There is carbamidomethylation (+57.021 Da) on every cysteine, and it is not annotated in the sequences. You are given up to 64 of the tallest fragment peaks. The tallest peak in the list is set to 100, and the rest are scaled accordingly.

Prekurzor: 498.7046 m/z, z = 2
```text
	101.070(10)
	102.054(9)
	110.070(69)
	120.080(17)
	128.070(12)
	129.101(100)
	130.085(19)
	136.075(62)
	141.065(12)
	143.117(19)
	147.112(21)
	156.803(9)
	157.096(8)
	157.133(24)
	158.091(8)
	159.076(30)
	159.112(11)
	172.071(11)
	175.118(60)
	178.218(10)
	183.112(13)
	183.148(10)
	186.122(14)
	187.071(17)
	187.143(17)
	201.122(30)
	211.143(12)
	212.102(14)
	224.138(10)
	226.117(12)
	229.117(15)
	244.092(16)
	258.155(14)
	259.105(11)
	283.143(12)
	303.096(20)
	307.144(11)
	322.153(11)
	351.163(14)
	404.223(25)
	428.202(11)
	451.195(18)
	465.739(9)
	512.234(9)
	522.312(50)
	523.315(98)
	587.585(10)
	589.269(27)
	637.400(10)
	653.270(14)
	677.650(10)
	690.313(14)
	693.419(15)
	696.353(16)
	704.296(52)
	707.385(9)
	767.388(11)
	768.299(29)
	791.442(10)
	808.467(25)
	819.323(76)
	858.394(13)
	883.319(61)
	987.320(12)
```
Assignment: IDDW(ox)EM(ox)R
Chance of being right: 0.90
Other candidates: none in contention
Formula: C41H61N11O16S; Precursor error: -7.2 ppm; Intensity explained: 30%; Bond coverage: 6 of 6; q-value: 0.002; Protein match: Enoyl-[acyl-carrier-protein] reductase [NADH] (fabV, A5FE91); Position in protein: 331-337
Fragment ions:
ion	m/z
Imm-E	102.054
y(1)-NH3	158.091
y(1)	175.118
a(2)	201.122
b(2)	229.117
y(2)-CH4SO	258.155
y(2)	322.153
y(3)	451.195
y(4)-CH4SO	589.269
y(4)	653.270
y(5)-CH4SO	704.296
y(5)	768.299
y(6)-CH4SO	819.323
y(6)	883.319

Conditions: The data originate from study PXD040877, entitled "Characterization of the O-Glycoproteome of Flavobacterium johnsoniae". Species of origin: Flavobacterium johnsoniae UW101. Experimental condition: strain: UW101; material: soluble fraction; extract: SDS-PAGE gel bands, trypsin digest. The protease here was trypsin. Tandem mass spectra were obtained on Orbitrap Fusion Lumos.